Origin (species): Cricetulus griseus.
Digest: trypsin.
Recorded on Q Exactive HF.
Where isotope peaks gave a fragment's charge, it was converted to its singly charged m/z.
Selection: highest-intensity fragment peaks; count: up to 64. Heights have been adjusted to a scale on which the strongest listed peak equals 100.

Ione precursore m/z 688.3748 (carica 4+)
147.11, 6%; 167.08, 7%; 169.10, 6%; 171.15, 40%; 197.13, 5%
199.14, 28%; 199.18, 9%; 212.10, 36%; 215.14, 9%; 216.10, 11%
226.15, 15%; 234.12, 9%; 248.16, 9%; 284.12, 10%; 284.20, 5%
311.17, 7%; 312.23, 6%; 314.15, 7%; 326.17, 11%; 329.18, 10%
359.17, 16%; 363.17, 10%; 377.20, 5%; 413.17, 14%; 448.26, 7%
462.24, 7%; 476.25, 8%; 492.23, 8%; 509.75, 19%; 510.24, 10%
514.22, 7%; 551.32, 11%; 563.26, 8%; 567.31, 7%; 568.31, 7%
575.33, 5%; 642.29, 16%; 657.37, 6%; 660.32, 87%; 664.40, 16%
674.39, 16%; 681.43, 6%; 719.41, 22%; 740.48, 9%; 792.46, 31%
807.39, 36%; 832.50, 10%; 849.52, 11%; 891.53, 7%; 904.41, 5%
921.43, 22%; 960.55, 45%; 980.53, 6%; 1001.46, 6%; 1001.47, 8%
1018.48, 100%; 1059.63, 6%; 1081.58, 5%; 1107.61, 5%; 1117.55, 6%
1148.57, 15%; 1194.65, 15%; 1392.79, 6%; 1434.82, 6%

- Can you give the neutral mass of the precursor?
  Neutral mass = 4 × (m/z − 1.00728) = 2749.470 Da.

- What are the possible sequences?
  VVITNFPAPKPLDIQVPNFPADETK (confidence 99%)

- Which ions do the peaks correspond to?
  147.11 = y1, 248.16 = y2, 377.20 = y3, 492.23 = y4, 563.26 = y5, 660.32 = y6, 807.39 = y7, 921.43 = y8, 1018.48 = y9, 509.75 = y9 2+, 1117.55 = y10, 199.14 = b2, 312.23 = b3, 674.39 = b6, 1392.79 = b13, 904.41 = y8-NH3, 1001.46 = y9-NH3, 171.15 = a2, 169.10 = internal PA, 197.13 = internal VP, 212.10 = internal PN, 215.14 = internal IT, 216.10 = internal TN, 226.15 = internal PK, 284.12 = internal PAD, 311.17 = internal VPN, 326.17 = internal PLD, 329.18 = internal ITN, 359.17 = internal NFP, 363.17 = internal TNF, 413.17 = internal PADE, 476.25 = internal ITNF, 514.22 = internal PADET, 551.32 = internal PKPLD, 567.31 = internal PLDIQ, 664.40 = internal PKPLDI